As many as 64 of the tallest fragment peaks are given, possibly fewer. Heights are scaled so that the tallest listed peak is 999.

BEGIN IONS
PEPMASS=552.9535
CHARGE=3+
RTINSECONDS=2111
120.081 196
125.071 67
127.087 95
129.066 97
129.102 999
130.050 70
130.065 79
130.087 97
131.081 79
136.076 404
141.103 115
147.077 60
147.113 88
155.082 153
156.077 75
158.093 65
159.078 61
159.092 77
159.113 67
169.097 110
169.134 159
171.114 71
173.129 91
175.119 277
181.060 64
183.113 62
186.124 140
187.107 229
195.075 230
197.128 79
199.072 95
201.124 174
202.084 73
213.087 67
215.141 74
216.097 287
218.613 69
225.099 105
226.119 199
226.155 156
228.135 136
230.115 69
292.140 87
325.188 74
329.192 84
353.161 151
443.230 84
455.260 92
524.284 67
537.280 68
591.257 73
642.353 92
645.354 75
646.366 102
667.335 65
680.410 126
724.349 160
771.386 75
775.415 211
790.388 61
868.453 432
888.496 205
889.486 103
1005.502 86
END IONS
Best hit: GAPGAVAQHPEDRIAPA
Est. probability: 90%
Mods: none; Theoretical neutral mass: 1655.8380 Da; Precursor neutral mass: 1655.839 Da; Peptide ends: one end was not made by the enzyme; Stretches of unproven order: G1-A2, G4-A7, D12-A15, P16-A17
Assigned peaks: {"b2": 129.066, "y2-H2O": 169.097, "y2": 187.107, "b3": 226.119, "b7": 524.284, "y6": 642.353, "y7": 771.386, "y8": 868.453, "y9": 1005.502}

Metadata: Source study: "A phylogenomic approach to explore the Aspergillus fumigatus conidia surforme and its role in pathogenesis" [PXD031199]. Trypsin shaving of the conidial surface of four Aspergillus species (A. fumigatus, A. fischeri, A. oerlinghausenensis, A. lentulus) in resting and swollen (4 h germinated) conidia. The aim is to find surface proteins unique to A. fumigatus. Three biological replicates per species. Trypsin shaving of 1e9 conidia for 5 min at 37 C, filtered, acidified, dried; nanoLC (C18, 90 min gradient) on Q Exactive HF, Top15 DDA, positive mode. Sample details: material: conidial surface peptides (trypsin shaving); medium: potato dextrose agar. Proteins were digested with trypsin. Recorded on Q Exactive HF.